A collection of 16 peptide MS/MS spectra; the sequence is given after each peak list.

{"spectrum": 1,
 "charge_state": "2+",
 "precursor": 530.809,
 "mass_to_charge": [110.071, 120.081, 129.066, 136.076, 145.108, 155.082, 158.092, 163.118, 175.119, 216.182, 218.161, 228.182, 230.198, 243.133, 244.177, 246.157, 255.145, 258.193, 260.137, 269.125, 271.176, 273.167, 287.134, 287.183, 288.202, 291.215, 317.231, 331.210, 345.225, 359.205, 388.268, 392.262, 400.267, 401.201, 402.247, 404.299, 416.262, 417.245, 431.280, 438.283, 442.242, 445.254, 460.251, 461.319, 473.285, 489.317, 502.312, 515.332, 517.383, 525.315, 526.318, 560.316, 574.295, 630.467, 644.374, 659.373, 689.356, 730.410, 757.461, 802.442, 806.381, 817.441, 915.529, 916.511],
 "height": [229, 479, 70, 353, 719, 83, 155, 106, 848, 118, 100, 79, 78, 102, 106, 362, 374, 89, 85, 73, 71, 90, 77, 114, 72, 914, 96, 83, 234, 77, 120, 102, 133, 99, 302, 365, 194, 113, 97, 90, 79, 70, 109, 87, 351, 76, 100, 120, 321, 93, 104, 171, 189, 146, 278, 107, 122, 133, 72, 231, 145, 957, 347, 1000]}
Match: (itraq4)-VSALEIER, probability 99%
Bond coverage: 7 of 7 | Source protein: Malonate--CoA ligase ACSF3, mitochondrial (Acsf3, Q3URE1)
Ions assigned:
175.119,y1 +R
417.245,y3 +IE
659.373,y5 +LE
730.410,y6 +A
817.441,y7 +S
244.177,b1 +(itraq4)-V
331.210,b2 +S
402.247,b3 +A
515.332,b4 +L
644.374,b5 +E
757.461,b6 +I
158.092,y1-NH3
287.134,y2-NH3
216.182,a1
401.201,int SALE
145.108,whole tag

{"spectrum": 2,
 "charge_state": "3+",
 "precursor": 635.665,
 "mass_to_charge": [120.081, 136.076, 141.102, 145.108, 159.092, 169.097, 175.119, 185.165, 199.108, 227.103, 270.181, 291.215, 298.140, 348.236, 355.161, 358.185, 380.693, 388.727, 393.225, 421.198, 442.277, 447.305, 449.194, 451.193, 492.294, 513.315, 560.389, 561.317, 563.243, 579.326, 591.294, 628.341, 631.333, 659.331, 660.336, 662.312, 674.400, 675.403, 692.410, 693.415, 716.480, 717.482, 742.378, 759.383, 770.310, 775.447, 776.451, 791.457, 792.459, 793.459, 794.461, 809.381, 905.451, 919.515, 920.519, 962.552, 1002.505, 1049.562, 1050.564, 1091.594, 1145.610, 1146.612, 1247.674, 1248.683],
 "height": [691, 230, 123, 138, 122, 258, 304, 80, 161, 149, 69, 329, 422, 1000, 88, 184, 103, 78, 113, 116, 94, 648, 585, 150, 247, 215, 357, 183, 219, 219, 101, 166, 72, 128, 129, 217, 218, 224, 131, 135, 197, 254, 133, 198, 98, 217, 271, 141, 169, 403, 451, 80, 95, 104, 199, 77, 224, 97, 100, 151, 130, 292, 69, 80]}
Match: (itraq4)-GSC(cam)PLTPEQGFWLLR, probability 90%
Bond coverage: 6 of 14 | Source protein: E3 ubiquitin-protein ligase TRIM69 (Trim69, Q80X56)
Ions assigned:
175.119,y1 +R
791.457,y6
919.515,y7 +Q
1145.610,y9 +PE
449.194,b3 +(itraq4)-GSC(cam)
659.331,b5 +PL
421.198,a3
631.333,a5
120.081,imm(F)
159.092,imm(W)
145.108,whole tag

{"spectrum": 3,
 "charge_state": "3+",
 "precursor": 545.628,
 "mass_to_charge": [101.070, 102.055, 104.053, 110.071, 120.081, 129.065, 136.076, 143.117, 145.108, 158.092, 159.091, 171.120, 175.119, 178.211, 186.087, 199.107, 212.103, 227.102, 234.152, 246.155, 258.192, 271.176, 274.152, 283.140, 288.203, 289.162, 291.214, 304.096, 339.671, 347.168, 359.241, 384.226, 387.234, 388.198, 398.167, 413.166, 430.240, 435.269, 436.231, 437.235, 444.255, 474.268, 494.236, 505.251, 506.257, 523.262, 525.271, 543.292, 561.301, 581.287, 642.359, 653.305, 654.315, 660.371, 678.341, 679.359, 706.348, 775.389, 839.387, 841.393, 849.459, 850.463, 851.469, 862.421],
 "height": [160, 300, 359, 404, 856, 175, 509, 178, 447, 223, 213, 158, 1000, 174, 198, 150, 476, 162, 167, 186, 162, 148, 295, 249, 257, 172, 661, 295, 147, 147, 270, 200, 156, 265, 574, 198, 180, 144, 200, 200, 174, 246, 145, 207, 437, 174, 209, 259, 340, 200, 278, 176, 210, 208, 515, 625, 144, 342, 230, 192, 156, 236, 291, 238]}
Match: (itraq4)-LSESVLSPPC(cam)FVR, probability 99%
Bond coverage: 9 of 12 | Source protein: Ubiquitin carboxyl-terminal hydrolase 7 (Usp7, Q6A4J8)
Ions assigned:
175.119,y1 +R
581.287,y4 +C(cam)FV
678.341,y5 +P
339.671,y5(2+)
775.389,y6 +P
388.198,y6(2+)
862.421,y7 +S
258.192,b1 +(itraq4)-L
474.268,b3 +SE
561.301,b4 +S
660.371,b5 +V
158.092,y1-NH3
543.292,b4-H2O
642.359,b5-H2O
102.055,imm(E)
120.081,imm(F)
145.108,whole tag

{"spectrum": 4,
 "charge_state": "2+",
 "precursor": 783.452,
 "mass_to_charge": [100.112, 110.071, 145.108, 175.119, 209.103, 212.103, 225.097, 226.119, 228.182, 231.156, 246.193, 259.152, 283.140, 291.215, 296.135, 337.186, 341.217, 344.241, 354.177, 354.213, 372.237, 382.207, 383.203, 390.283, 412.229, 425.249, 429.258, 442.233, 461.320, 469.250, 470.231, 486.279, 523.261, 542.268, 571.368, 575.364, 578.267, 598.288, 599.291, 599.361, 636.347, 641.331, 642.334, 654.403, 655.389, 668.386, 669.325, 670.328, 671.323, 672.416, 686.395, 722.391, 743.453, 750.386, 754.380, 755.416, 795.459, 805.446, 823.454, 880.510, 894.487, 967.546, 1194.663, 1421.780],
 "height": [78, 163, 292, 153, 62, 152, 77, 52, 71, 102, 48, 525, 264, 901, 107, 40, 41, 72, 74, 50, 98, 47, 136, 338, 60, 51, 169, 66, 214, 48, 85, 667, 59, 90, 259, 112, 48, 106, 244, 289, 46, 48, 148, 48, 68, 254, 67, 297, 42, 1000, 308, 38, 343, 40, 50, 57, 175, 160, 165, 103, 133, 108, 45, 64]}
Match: (itraq4)-NLGGISHAPNAVK(itraq4), probability 99%
Bond coverage: 12 of 12 | Source protein: Gamma-glutamyl hydrolase (Ggh, Q9Z0L8)
Ions assigned:
291.215,y1 +K(itraq4)
390.283,y2 +V
461.320,y3 +A
575.364,y4 +N
672.416,y5 +P
743.453,y6 +A
880.510,y7 +H
967.546,y8 +S
1194.663,y11 +GGI
259.152,b1 +(itraq4)-N
372.237,b2 +L
429.258,b3 +G
486.279,b4 +G
599.361,b5 +I
686.395,b6 +S
823.454,b7 +H
412.229,b7(2+)
894.487,b8 +A
655.389,y5-NH3
469.250,b4-NH3
668.386,b6-H2O
805.446,b7-H2O
231.156,a1
344.241,a2
571.368,a5
795.459,a7
209.103,int HA
212.103,int PN
225.097,int SH
283.140,int APN
296.135,int SHA
341.217,int LGGI
354.177,int APNA
382.207,int PNAV
110.071,imm(H)
145.108,whole tag

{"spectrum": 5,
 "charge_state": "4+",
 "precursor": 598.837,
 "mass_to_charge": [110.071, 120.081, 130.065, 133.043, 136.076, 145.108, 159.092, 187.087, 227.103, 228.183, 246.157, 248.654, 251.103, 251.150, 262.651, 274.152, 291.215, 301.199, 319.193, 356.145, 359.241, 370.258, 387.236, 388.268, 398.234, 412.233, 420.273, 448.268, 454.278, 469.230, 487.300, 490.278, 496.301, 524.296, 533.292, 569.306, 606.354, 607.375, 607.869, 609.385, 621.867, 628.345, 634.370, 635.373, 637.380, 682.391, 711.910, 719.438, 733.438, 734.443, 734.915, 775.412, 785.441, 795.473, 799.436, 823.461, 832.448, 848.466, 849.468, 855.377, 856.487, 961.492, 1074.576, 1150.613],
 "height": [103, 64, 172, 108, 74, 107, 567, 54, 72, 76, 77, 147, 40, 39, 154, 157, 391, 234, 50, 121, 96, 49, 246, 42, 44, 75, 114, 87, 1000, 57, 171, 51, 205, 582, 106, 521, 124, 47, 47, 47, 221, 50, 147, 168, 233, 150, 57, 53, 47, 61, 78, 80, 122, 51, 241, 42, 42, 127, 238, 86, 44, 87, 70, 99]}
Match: (itraq4)-EIHLWFK(itraq4)PEELIDYK(itraq4), probability 99%
Bond coverage: 13 of 14
Ions assigned:
291.215,y1 +K(itraq4)
454.278,y2 +Y
569.306,y3 +D
682.391,y4 +I
795.473,y5 +L
1150.613,y8 +PEE
711.910,y9(2+) +K(itraq4)
785.441,y10(2+) +F
274.152,b1 +(itraq4)-E
387.236,b2 +I
524.296,b3 +H
262.651,b3(2+)
637.380,b4 +L
319.193,b4(2+)
823.461,b5 +W
412.233,b5(2+)
621.867,b7(2+) +FK(itraq4)
734.915,b9(2+) +PE
490.278,b9(3+)
799.436,b10(2+) +E
533.292,b10(3+)
246.157,a1
359.241,a2
496.301,a3
609.385,a4
227.103,int PE
251.150,int IH
356.145,int PEE
370.258,int K(itraq4)P
420.273,int FK(itraq4)
469.230,int PEEL
606.354,int WFK(itraq4)
628.345,int K(itraq4)PEE
719.438,int LWFK(itraq4)
110.071,imm(H)
120.081,imm(F)
136.076,imm(Y)
159.092,imm(W)
145.108,whole tag

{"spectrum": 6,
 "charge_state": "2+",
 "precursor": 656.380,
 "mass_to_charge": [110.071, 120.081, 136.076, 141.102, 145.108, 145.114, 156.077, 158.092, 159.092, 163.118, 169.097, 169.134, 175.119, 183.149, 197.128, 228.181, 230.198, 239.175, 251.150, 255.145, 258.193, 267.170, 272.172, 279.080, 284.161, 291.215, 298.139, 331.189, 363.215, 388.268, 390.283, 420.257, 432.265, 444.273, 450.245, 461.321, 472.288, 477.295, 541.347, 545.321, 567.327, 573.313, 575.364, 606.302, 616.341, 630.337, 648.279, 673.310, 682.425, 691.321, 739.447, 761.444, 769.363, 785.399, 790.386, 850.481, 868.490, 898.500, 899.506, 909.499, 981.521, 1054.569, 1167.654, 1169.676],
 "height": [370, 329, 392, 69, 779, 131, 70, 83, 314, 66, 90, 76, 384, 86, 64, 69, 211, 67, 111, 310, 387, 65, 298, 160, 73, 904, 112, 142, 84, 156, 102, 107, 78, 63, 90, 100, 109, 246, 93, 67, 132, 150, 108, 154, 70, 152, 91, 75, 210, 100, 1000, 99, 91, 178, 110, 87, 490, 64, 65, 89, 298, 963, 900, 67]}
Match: (itraq4)-LWEGPISIPR, probability 99%
Bond coverage: 7 of 9 | Source protein: Tripartite motif-containing protein 14 (Trim14, Q8BVW3)
Ions assigned:
175.119,y1 +R
272.172,y2 +P
472.288,y4 +SI
682.425,y6 +PI
739.447,y7 +G
868.490,y8 +E
1054.569,y9 +W
258.193,b1 +(itraq4)-L
444.273,b2 +W
573.313,b3 +E
630.337,b4 +G
158.092,y1-NH3
255.145,y2-NH3
850.481,y8-H2O
909.499,b7-H2O
230.198,a1
545.321,a3
159.092,imm(W)
145.108,whole tag

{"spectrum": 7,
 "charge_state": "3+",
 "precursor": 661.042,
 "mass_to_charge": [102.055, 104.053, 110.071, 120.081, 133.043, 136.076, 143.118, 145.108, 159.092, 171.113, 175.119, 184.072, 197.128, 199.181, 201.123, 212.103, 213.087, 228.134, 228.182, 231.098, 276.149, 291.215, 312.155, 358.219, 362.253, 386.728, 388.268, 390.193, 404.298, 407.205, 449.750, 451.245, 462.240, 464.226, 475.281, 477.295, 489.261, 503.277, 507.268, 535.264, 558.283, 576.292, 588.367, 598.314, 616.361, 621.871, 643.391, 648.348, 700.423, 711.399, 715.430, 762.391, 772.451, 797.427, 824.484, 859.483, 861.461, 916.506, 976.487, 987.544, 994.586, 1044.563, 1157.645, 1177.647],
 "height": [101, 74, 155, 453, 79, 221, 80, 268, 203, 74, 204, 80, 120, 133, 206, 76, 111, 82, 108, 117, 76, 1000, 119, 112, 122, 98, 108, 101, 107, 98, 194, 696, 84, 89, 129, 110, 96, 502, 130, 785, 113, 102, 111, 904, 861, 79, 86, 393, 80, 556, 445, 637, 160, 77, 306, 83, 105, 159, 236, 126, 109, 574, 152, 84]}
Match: (itraq4)-MGGLLVGSGAGLLIFC(cam)K(itraq4), probability 99%
Bond coverage: 15 of 16 | Source protein: Cilia- and flagella-associated protein 52 (Cfap52, Q5F201)
Ions assigned:
291.215,y1 +K(itraq4)
451.245,y2 +C(cam)
598.314,y3 +F
711.399,y4 +I
824.484,y5 +L
994.586,y7 +GL
276.149,b1 +(itraq4)-M
390.193,b3 +GG
503.277,b4 +L
616.361,b5 +L
715.430,b6 +V
772.451,b7 +G
859.483,b8 +S
916.506,b9 +G
987.544,b10 +A
1044.563,b11 +G
1157.645,b12 +L
475.281,a4
588.367,a5
143.118,int GL-CO
171.113,int GL
228.134,int GGL
104.053,imm(M)
120.081,imm(F)
133.043,imm(C(cam))
145.108,whole tag

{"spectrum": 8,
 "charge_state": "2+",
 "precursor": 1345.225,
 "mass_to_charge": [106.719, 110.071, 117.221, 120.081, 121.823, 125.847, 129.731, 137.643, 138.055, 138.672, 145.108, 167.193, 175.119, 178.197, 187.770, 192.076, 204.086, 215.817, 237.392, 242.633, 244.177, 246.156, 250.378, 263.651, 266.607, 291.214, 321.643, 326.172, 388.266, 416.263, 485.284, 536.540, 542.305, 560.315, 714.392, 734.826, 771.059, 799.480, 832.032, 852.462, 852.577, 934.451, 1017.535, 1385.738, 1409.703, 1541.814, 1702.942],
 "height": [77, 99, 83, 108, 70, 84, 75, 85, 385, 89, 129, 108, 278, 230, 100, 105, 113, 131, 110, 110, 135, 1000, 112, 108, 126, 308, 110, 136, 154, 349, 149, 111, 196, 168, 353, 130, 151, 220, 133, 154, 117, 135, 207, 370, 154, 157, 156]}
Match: (itraq4)-VTASGPGLSAYGVPASLPVEFAIDAR, probability 90%
Bond coverage: 9 of 25 | Source protein: Filamin-B (Flnb, Q80X90)
Ions assigned:
175.119,y1 +R
246.156,y2 +A
1017.535,y9
1385.738,y13
1541.814,y15 +GV
244.177,b1 +(itraq4)-V
416.263,b3 +TA
560.315,b5 +SG
714.392,b7 +PG
485.284,b4-H2O
542.305,b5-H2O
388.266,a3
326.172,int PVE
120.081,imm(F)
145.108,whole tag

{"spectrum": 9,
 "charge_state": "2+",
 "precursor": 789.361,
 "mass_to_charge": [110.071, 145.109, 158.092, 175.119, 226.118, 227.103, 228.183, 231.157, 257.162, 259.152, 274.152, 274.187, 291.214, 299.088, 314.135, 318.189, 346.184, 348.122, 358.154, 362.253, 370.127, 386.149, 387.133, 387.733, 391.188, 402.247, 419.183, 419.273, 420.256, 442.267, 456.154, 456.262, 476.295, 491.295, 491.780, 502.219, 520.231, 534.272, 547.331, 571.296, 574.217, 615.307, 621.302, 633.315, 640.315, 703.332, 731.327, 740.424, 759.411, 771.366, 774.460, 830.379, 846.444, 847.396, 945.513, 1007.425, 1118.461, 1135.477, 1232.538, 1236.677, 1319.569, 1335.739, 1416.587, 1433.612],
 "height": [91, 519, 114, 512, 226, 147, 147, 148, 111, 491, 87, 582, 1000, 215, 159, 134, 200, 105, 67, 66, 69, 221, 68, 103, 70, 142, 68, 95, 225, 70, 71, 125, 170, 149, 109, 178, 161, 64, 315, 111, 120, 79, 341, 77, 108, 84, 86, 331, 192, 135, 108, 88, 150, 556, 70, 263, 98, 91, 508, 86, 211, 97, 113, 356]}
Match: (itraq4)-NSPQC(cam)PESMEVR, probability 99%
Bond coverage: 9 of 11 | Source protein: Lipopolysaccharide-responsive and beige-like anchor protein (Lrba, Q9ESE1)
Ions assigned:
175.119,y1 +R
274.187,y2 +V
534.272,y4 +ME
621.302,y5 +S
847.396,y7 +PE
1007.425,y8 +C(cam)
1135.477,y9 +Q
1232.538,y10 +P
1319.569,y11 +S
259.152,b1 +(itraq4)-N
346.184,b2 +S
571.296,b4 +PQ
731.327,b5 +C(cam)
158.092,y1-NH3
257.162,y2-NH3
1118.461,y9-NH3
231.157,a1
318.189,a2
703.332,a5
314.135,int PES
348.122,int ESM
386.149,int PQC(cam)
387.133,int C(cam)PE
574.217,int PESME
145.109,whole tag

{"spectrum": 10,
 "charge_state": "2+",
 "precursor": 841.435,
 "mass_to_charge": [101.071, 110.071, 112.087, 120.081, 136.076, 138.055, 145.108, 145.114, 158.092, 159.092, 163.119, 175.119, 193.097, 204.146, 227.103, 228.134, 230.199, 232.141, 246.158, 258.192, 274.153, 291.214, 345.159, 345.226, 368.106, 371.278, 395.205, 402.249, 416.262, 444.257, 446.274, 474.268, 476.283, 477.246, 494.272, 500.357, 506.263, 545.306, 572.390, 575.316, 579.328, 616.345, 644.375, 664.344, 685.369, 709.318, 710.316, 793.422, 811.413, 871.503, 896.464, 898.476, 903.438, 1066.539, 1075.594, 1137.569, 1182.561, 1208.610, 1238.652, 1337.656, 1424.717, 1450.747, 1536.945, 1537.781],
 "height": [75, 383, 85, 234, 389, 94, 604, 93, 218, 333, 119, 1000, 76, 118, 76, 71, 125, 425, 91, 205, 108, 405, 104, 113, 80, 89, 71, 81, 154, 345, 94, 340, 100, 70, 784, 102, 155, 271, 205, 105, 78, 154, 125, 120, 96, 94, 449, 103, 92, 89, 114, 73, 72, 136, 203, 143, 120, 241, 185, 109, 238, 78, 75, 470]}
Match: (itraq4)-SLEAAC(cam)LALDVGYR, probability 99%
Bond coverage: 9 of 13
Ions assigned:
175.119,y1 +R
395.205,y3 +GY
494.272,y4 +V
793.422,y7 +ALD
1066.539,y9 +C(cam)L
1137.569,y10 +A
1208.610,y11 +A
1337.656,y12 +E
1450.747,y13 +L
232.141,b1 +(itraq4)-S
345.226,b2 +L
474.268,b3 +E
545.306,b4 +A
616.345,b5 +A
158.092,y1-NH3
477.246,y4-NH3
204.146,a1
446.274,a3
345.159,int AC(cam)L
112.087,imm(R-NH3)
136.076,imm(Y)
145.108,whole tag

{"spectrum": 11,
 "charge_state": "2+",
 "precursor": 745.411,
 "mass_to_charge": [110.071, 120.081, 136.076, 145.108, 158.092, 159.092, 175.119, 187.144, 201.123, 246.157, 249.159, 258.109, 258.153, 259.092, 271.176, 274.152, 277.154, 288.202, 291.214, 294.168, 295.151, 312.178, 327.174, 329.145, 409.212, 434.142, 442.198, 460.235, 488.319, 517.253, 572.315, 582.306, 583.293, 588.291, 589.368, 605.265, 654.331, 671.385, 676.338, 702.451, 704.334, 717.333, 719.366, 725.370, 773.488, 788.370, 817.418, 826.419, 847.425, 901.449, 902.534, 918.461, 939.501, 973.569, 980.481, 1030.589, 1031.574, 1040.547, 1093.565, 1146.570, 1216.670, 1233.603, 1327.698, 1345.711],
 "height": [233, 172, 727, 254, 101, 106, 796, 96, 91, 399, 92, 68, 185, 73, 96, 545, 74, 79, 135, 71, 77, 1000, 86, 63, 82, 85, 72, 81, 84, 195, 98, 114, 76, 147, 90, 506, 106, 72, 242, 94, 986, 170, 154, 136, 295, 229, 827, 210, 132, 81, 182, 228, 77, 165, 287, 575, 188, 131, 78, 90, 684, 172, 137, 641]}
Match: (itraq4)-EWGAEALTSLIR, probability 99%
Bond coverage: 10 of 11 | Source protein: Protein MON2 homolog (Mon2, Q80TL7)
Ions assigned:
175.119,y1 +R
288.202,y2 +I
488.319,y4 +SL
589.368,y5 +T
702.451,y6 +L
773.488,y7 +A
902.534,y8 +E
973.569,y9 +A
1030.589,y10 +G
1216.670,y11 +W
274.152,b1 +(itraq4)-E
460.235,b2 +W
517.253,b3 +G
588.291,b4 +A
717.333,b5 +E
788.370,b6 +A
901.449,b7 +L
158.092,y1-NH3
271.176,y2-NH3
246.157,a1
258.109,int GAE
329.145,int GAEA
159.092,imm(W)
145.108,whole tag

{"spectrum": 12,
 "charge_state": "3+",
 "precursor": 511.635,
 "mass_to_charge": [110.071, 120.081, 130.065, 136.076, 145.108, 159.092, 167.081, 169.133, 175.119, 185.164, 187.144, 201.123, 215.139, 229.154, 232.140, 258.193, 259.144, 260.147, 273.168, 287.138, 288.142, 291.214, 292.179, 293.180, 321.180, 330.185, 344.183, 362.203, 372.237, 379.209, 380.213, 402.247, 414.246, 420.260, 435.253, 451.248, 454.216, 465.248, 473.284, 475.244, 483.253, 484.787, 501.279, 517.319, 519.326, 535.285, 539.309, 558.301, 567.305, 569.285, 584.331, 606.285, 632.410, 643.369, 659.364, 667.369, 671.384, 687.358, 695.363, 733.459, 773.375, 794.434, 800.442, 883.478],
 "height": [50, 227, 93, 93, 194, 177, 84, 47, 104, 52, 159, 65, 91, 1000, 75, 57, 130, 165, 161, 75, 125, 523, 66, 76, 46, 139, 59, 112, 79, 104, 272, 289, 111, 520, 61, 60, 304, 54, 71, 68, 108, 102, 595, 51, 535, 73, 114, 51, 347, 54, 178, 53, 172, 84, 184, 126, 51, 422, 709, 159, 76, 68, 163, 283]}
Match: (itraq4)-INEWLTLVEK(itraq4), probability 99%
Bond coverage: 9 of 9 | Source protein: Cytoplasmic dynein 1 heavy chain 1 (Dync1h1, Q9JHU4)
Ions assigned:
291.214,y1 +K(itraq4)
420.260,y2 +E
519.326,y3 +V
632.410,y4 +L
733.459,y5 +T
258.193,b1 +(itraq4)-I
372.237,b2 +N
501.279,b3 +E
687.358,b4 +W
800.442,b5 +L
402.247,y2-H2O
883.478,b6-H2O
473.284,a3
659.364,a4
159.092,imm(W)
145.108,whole tag

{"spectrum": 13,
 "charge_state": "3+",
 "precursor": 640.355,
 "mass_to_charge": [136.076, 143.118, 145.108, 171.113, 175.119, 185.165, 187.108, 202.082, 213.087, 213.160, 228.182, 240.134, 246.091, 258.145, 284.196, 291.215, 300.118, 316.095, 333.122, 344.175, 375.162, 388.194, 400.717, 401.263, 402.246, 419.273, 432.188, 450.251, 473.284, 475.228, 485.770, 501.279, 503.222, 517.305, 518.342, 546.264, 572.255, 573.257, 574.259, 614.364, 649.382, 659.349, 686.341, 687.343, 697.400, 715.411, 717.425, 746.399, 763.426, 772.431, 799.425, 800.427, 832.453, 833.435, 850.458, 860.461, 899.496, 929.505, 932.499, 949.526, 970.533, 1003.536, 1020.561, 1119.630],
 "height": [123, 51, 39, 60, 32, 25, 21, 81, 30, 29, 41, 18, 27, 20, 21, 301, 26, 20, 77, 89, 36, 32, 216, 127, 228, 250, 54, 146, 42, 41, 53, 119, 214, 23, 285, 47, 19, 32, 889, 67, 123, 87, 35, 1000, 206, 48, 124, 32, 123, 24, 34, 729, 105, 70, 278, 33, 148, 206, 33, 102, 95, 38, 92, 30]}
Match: (itraq4)-DDGAAILVAVSNMVQK(itraq4), probability 99%
Bond coverage: 14 of 15 | Source protein: NADH-ubiquinone oxidoreductase 75 kDa subunit, mitochondrial (Ndufs1, Q91VD9)
Ions assigned:
291.215,y1 +K(itraq4)
419.273,y2 +Q
518.342,y3 +V
649.382,y4 +M
763.426,y5 +N
850.458,y6 +S
949.526,y7 +V
1020.561,y8 +A
1119.630,y9 +V
375.162,b2 +(itraq4)-DD
432.188,b3 +G
503.222,b4 +A
574.259,b5 +A
687.343,b6 +I
800.427,b7 +L
899.496,b8 +V
970.533,b9 +A
401.263,y2-H2O
402.246,y2-NH3
746.399,y5-NH3
832.453,y6-H2O
833.435,y6-NH3
932.499,y7-NH3
1003.536,y8-NH3
475.228,a4
546.264,a5
659.349,a6
772.431,a7
143.118,int VA-CO
171.113,int VA
185.165,int LV-CO
187.108,int VS
202.082,int SN
213.160,int LV
240.134,int AVS-H2O
246.091,int NM
258.145,int AVS
284.196,int LVA
333.122,int SNM
145.108,whole tag

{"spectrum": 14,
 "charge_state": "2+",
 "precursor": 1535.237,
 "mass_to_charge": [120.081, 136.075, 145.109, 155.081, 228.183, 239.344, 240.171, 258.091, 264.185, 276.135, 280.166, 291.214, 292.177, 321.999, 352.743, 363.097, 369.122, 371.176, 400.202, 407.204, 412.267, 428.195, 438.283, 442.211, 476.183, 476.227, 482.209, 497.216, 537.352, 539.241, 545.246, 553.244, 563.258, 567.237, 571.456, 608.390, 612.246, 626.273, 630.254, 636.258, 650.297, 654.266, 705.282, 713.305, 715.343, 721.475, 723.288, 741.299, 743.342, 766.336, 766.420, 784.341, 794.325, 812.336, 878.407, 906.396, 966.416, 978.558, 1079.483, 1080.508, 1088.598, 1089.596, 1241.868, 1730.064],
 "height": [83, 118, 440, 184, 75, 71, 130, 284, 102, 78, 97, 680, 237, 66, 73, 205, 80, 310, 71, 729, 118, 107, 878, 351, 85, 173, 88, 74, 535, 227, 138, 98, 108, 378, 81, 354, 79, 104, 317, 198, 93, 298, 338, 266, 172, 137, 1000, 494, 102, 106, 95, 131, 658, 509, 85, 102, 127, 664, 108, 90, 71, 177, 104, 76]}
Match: (itraq4)-FDC(cam)SSAPGIC(cam)SDLYVFQPC(cam)LAVFK(itraq4), probability 99%
Bond coverage: 14 of 23 | Source protein: DnaJ homolog subfamily C member 10 (Dnajc10, Q9DC23)
Ions assigned:
291.214,y1 +K(itraq4)
438.283,y2 +F
537.352,y3 +V
608.390,y4 +A
721.475,y5 +L
978.558,y7 +PC(cam)
292.177,b1 +(itraq4)-F
407.204,b2 +D
567.237,b3 +C(cam)
654.266,b4 +S
741.299,b5 +S
812.336,b6 +A
966.416,b8 +PG
1079.483,b9 +I
1089.596,y8-NH3
636.258,b4-H2O
723.288,b5-H2O
794.325,b6-H2O
264.185,a1
539.241,a3
626.273,a4
713.305,a5
784.341,a6
155.081,int PG
258.091,int PC(cam)
276.135,int FQ
363.097,int DC(cam)S
371.176,int PC(cam)L
428.195,int PGIC(cam)
442.211,int PC(cam)LA
476.183,int IC(cam)SD
630.254,int PGIC(cam)SD
120.081,imm(F)
136.075,imm(Y)
145.109,whole tag

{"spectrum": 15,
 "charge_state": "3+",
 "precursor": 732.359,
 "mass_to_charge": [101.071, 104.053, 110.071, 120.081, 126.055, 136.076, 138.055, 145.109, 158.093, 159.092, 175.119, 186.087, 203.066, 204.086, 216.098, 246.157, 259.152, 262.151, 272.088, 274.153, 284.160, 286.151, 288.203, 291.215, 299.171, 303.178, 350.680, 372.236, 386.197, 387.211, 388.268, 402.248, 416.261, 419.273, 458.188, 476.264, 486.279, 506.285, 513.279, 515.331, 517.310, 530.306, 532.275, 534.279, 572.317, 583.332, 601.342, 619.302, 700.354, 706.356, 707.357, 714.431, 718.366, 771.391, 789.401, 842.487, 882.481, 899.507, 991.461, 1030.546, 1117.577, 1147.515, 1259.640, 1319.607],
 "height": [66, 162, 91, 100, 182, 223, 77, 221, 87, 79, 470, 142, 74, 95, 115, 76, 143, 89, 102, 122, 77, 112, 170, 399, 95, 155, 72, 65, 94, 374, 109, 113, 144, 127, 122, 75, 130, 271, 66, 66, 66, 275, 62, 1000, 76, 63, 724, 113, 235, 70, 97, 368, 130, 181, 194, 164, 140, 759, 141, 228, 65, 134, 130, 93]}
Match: (itraq4)-NQFPSASDSSMGQLANLQR, probability 99%
Bond coverage: 16 of 18 | Source protein: RIKEN cDNA 2810408A11 gene (2810408A11Rik, Q6NSU2)
Ions assigned:
175.119,y1 +R
303.178,y2 +Q
416.261,y3 +L
530.306,y4 +N
601.342,y5 +A
714.431,y6 +L
842.487,y7 +Q
899.507,y8 +G
1030.546,y9 +M
1117.577,y10 +S
259.152,b1 +(itraq4)-N
387.211,b2 +Q
534.279,b3 +F
718.366,b5 +PS
789.401,b6 +A
991.461,b8 +SD
158.093,y1-NH3
286.151,y2-NH3
513.279,y4-NH3
882.481,y8-NH3
700.354,b5-H2O
771.391,b6-H2O
1147.515,b10-H2O
506.285,a3
186.087,int GQ
203.066,int SD
299.171,int GQL
458.188,int PSASD
101.071,imm(Q)
104.053,imm(M)
120.081,imm(F)
145.109,whole tag

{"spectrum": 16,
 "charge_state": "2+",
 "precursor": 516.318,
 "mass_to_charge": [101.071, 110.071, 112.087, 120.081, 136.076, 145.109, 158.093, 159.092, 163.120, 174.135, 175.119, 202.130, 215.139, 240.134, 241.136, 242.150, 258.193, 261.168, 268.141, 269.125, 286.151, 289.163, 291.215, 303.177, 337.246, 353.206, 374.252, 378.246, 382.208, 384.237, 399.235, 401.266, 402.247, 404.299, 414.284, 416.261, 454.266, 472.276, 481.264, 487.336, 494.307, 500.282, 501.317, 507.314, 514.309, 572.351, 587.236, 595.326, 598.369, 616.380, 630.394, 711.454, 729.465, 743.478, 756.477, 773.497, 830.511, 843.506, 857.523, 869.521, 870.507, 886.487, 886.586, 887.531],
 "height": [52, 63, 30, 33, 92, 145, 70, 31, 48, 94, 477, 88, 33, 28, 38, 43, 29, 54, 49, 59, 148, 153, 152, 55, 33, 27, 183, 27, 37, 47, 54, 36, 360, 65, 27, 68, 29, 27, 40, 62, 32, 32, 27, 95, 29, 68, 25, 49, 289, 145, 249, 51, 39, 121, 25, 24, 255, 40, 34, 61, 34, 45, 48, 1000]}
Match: (itraq4)-GSLLTLQR, probability 99%
Bond coverage: 6 of 7 | Source protein: Aspartyl/asparaginyl beta-hydroxylase (Asph, Q8BSY0)
Ions assigned:
175.119,y1 +R
303.177,y2 +Q
416.261,y3 +L
630.394,y5 +LT
743.478,y6 +L
830.511,y7 +S
202.130,b1 +(itraq4)-G
289.163,b2 +S
402.247,b3 +L
616.380,b5 +LT
729.465,b6 +L
857.523,b7 +Q
158.093,y1-NH3
286.151,y2-NH3
399.235,y3-NH3
500.282,y4-NH3
384.237,b3-H2O
598.369,b5-H2O
711.454,b6-H2O
174.135,a1
261.168,a2
374.252,a3
507.314,prec-H2O(2+)
215.139,int LT
242.150,int LQ
101.071,imm(Q)
112.087,imm(R-NH3)
145.109,whole tag

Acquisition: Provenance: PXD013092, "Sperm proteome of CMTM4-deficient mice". Taxon: Mus musculus. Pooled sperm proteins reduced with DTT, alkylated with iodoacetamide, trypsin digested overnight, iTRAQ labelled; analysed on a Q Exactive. Recorded for this sample: material: sperm; itraq mix: Cmtm4 knockout and wild type. The digesting enzyme was trypsin. Acquisition was done on Q Exactive.